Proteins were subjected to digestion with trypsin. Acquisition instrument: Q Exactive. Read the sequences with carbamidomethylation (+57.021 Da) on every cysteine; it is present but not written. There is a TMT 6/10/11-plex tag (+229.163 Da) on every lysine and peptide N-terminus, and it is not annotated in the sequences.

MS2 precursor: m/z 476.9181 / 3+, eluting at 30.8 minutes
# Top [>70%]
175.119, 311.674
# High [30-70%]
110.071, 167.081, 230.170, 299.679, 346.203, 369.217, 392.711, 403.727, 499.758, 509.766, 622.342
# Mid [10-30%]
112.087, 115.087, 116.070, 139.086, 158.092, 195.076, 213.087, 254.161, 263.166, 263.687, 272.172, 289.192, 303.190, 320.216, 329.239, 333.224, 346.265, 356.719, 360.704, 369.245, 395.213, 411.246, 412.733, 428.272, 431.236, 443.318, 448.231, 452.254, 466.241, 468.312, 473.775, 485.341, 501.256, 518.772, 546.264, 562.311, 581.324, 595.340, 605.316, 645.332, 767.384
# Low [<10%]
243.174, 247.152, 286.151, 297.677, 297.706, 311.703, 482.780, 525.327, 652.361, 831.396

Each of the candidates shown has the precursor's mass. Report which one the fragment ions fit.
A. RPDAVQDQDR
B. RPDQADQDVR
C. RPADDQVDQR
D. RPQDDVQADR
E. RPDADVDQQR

Choice E, RPDADVDQQR. For the b and y ions, the match counts are 3 for A, 3 for B, 3 for C, 1 for D and 8 for E.

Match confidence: 0.99
Annotated peaks:
R-NH3 immonium 112.087
y1-NH3 158.092
y1 175.119
intact tag 230.170
y2-NH3 286.151
b3^2 299.679
b5^2 392.711
y3 431.236
b7^2 499.758
y4 546.264
b3-NH3 581.324
y5 645.332
b4-NH3 652.361
b5-NH3 767.384
y7 831.396